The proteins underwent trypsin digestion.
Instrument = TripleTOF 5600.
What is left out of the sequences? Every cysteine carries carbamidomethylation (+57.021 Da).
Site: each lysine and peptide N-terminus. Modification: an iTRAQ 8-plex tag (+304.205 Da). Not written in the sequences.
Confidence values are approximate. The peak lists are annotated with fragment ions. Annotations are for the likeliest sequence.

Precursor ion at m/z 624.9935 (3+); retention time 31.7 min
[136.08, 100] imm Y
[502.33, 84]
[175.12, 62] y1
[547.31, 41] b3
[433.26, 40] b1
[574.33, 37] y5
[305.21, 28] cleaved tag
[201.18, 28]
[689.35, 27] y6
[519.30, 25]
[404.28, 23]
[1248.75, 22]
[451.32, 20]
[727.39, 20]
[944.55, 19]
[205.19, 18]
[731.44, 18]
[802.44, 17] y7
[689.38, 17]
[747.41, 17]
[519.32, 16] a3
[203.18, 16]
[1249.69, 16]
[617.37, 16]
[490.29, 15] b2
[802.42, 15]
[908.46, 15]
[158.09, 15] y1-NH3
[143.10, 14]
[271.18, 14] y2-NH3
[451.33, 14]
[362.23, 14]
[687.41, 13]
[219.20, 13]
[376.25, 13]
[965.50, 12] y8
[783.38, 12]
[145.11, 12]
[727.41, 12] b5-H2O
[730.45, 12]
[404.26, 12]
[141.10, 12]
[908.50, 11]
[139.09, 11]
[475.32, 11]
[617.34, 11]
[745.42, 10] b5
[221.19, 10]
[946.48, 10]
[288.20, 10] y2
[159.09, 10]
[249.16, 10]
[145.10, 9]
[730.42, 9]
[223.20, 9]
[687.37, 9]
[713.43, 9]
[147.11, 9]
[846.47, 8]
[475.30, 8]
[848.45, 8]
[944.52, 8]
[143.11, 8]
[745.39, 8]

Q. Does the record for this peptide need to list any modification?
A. Nope.

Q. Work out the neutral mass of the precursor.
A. 1871.959 Da. Working: subtract the proton mass 1.00728 from the m/z, then multiply by 3.

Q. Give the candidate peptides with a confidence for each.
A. QGGPTYYIDTNALR [99%]